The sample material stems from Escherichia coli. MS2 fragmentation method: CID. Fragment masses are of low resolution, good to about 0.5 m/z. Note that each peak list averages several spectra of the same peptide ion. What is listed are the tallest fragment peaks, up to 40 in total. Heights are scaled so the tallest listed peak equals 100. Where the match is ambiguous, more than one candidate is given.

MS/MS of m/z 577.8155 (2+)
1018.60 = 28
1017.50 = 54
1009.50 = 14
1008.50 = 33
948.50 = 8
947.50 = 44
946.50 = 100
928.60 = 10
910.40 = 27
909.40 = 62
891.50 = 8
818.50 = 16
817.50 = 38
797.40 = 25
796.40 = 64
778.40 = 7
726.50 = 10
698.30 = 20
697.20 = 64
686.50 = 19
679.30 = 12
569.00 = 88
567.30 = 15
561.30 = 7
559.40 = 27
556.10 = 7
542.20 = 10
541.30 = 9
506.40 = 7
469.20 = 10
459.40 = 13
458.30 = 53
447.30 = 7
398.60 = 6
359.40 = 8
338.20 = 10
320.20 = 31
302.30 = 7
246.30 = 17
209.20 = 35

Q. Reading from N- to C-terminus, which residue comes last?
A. Lysine (K)

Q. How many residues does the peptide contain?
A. The peptide has 10 residues.

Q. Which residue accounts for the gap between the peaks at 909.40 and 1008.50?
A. Gap 99.10: valine (V), residue mass 99.07.

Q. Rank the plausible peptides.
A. {"HAEMLDVIVK": 0.99}

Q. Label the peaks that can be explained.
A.
209.20 b2
246.30 y2
320.20 b3-H2O
338.20 b3
359.40 y3
398.60 b7++
458.30 y4
459.40 y4 isotope
469.20 b4
569.00 p-H2O++
679.30 b6-H2O
686.50 y6
697.20 b6
698.30 b6 isotope
778.40 b7-H2O
796.40 b7
797.40 b7 isotope
817.50 y7
818.50 y7 isotope
891.50 b8-H2O
909.40 b8
910.40 b8 isotope
928.60 y8-H2O
946.50 y8
947.50 y8 isotope
1008.50 b9
1009.50 b9 isotope
1017.50 y9
1018.60 y9 isotope

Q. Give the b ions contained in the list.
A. b2, b3, b4, b6, b7, b8 and b9.

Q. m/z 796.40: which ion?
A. mz=796.40; ion=b7; description=the first 7 residues (HAEMLDV), charge 1+

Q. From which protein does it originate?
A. Trehalose-6-phosphate synthase (otsA, P31677), residues 428 to 437.